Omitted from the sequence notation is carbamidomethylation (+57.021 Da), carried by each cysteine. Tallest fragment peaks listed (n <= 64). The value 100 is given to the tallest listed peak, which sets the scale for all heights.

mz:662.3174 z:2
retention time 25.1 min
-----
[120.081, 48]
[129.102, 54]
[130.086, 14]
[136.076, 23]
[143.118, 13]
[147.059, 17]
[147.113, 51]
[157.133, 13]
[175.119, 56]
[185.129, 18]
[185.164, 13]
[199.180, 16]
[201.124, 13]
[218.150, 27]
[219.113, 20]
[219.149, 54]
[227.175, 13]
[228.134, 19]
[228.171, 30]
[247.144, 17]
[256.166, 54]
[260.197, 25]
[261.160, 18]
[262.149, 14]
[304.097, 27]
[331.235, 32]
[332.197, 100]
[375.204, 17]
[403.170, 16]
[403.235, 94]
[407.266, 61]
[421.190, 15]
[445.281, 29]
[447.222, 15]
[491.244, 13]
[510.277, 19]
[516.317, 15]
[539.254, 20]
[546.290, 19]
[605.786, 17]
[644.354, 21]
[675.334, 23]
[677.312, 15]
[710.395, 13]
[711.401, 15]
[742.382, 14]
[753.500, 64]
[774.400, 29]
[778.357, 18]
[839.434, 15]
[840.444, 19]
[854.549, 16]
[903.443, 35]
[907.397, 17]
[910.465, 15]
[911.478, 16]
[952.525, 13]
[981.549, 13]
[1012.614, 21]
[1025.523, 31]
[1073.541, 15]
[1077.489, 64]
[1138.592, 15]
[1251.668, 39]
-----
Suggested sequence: none found

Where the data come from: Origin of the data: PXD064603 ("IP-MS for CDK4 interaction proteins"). This one is from Homo sapiens. Digestion: trypsin. The measurements used Orbitrap Fusion Lumos as the mass spectrometer and HCD for fragmentation.